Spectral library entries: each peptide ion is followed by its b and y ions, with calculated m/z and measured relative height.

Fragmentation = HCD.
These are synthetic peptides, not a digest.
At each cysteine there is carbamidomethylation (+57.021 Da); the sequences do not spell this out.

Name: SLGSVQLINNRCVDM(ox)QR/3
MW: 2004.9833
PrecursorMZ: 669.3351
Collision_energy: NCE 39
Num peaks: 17
175.119 75 y1
201.123 100 b2
258.145 39 b3
303.178 17 y2
345.177 12 b4
444.245 3 b5
450.213 32 y3
547.745 5 y8²⁺
565.240 3 y4
604.767 10 y9²⁺
661.309 19 y10²⁺
717.851 22 y11²⁺
781.880 31 y12²⁺
824.339 5 y6
831.414 10 y13²⁺
874.930 4 y14²⁺
903.441 35 y15²⁺

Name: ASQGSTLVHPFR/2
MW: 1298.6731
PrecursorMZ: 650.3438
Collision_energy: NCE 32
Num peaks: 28
159.076 7 b2
175.119 18 y1
287.135 3 b3
322.187 6 y2
344.156 8 b4
384.729 1 y6²⁺
419.240 100 y3
431.188 2 b5
435.253 3 y7²⁺
478.769 3 y8²⁺
507.280 9 y9²⁺
532.236 2 b6
556.299 81 y4
563.288 7 b11²⁺
571.309 8 y10²⁺
614.825 13 y11²⁺
645.320 4 b7
655.367 43 y5
744.389 3 b8
768.452 27 y6
869.499 30 y7
881.448 10 b9
956.531 23 y8
978.500 1 b10
1013.553 73 y9
1125.569 3 b11
1141.611 7 y10
1228.643 1 y11

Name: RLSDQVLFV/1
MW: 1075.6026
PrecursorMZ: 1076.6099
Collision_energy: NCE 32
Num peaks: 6
357.224 4 b3
472.251 100 b4
600.310 8 b5
699.378 4 b6
812.462 8 b7
959.531 13 b8

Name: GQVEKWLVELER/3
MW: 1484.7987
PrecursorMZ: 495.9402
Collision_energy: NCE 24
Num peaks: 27
175.119 7 y1
186.087 41 b2
273.648 1 y4²⁺
285.156 7 b3
304.162 8 y2
323.182 12 y5²⁺
364.690 2 b6²⁺
379.724 2 y6²⁺
414.198 3 b4
417.246 29 y3
421.232 7 b7²⁺
470.766 1 b8²⁺
472.764 1 y7²⁺
536.811 17 y8²⁺
542.293 3 b5
546.288 89 y4
601.332 34 y9²⁺
645.357 56 y5
650.867 100 y10²⁺
714.896 2 y11²⁺
728.373 18 b6
758.441 14 y6
841.457 29 b7
940.525 5 b8
944.520 17 y7
1069.568 1 b9
1072.615 2 y8

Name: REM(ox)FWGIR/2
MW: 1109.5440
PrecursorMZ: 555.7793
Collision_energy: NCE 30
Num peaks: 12
175.119 100 y1
286.151 16 b2
345.224 5 y3
433.186 3 b3
531.304 5 y4
580.255 10 b4
678.372 10 y5
766.334 15 b5
823.356 27 b6
825.408 5 y6
936.440 30 b7
954.450 18 y7

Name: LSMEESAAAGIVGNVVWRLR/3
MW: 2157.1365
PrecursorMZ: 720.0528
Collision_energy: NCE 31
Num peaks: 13
175.119 13 y1
201.123 32 b2
288.203 3 y2
332.164 5 b3
634.883 23 y11²⁺
670.401 22 y12²⁺
705.920 30 y13²⁺
741.439 37 y14²⁺
784.955 72 y15²⁺
849.476 100 y16²⁺
913.997 85 y17²⁺
979.517 75 y18²⁺
1023.033 23 y19²⁺

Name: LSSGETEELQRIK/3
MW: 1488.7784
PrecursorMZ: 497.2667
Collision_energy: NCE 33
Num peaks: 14
147.113 17 y1
201.123 22 b2
260.197 4 y2
416.298 9 y3
508.790 18 y8²⁺
544.357 11 y4
573.312 7 y9²⁺
601.822 29 y10²⁺
645.338 96 y11²⁺
657.441 13 y5
688.854 100 y12²⁺
786.483 13 y6
915.526 14 y7
1016.573 18 y8

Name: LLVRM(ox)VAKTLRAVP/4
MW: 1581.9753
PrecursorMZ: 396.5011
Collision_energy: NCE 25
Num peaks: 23
116.071 29 y1
215.139 1 y2
227.175 6 b2
315.194 1 b5²⁺
328.708 1 y6²⁺
392.756 1 y7²⁺
400.247 1 b7²⁺
419.920 3 y11³⁺
428.274 1 y8²⁺
433.276 5 b11³⁺
442.277 2 y4
452.943 76 y12³⁺
456.955 8 b12³⁺
489.978 20 b13³⁺
490.638 100 y13³⁺
555.361 4 y5
629.377 1 y11²⁺
629.380 1 b5
656.409 8 y6
684.929 1 b12²⁺
728.449 1 b6
784.504 3 y7
799.486 1 b7

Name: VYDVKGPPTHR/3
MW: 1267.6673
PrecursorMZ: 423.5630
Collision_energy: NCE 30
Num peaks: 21
175.119 12 y1
207.116 1 y3²⁺
255.643 1 y4²⁺
263.139 5 b2
304.169 9 y5²⁺
312.178 4 y2
332.680 5 y6²⁺
378.166 7 b3
396.727 38 y7²⁺
413.226 4 y3
446.262 20 y8²⁺
503.775 21 y9²⁺
510.278 17 y4
585.307 29 y10²⁺
605.329 1 b5
607.331 33 y5
662.351 1 b6
664.353 100 y6
792.448 16 y7
891.516 2 y8
1006.543 1 y9

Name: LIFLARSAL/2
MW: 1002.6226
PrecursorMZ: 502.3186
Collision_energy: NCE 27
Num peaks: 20
132.102 2 y1
203.139 1 y2
227.175 28 b2
290.171 1 y3
315.700 1 y6²⁺
357.737 1 b6²⁺
374.244 7 b3
389.235 7 y7²⁺
401.253 1 b7²⁺
436.771 1 b8²⁺
445.777 1 y8²⁺
446.272 3 y4
487.328 1 b4
517.309 22 y5
630.393 21 y6
714.466 1 b6
777.462 100 y7
801.498 1 b7
872.535 2 b8
890.546 4 y8

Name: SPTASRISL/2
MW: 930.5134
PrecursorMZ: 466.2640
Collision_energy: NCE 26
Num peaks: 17
132.102 8 y1
185.092 33 b2
219.134 11 y2
286.140 8 b3
300.659 3 b6²⁺
332.218 1 y3
357.201 4 b7²⁺
374.222 7 y7²⁺
400.717 10 b8²⁺
422.748 92 y8²⁺
488.319 4 y4
575.351 43 y5
600.310 5 b6
646.388 56 y6
713.394 11 b7
747.436 100 y7
800.426 6 b8

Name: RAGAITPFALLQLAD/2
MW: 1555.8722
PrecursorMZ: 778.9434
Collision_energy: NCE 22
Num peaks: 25
134.045 1 y1
205.082 6 y2
228.146 1 b2
318.166 18 y3
407.732 1 b8²⁺
443.251 18 b9²⁺
446.225 16 y4
469.288 9 b5
499.793 63 b10²⁺
556.335 88 b11²⁺
559.309 8 y5
570.336 22 b6
620.364 76 b12²⁺
672.393 3 y6
676.906 100 b13²⁺
712.425 39 b14²⁺
743.430 2 y7
814.457 5 b8
885.494 21 b9
987.551 7 y9
998.578 38 b10
1088.599 2 y10
1111.662 28 b11
1239.721 25 b12
1352.805 2 b13

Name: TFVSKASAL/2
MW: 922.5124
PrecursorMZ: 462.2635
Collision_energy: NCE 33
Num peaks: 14
132.102 35 y1
203.139 10 y2
249.123 80 b2
290.171 2 y3
348.192 4 b3
361.208 5 y4
396.716 7 b8²⁺
489.303 25 y5
576.335 85 y6
634.356 2 b6
675.404 100 y7
721.388 2 b7
792.425 3 b8
822.472 7 y8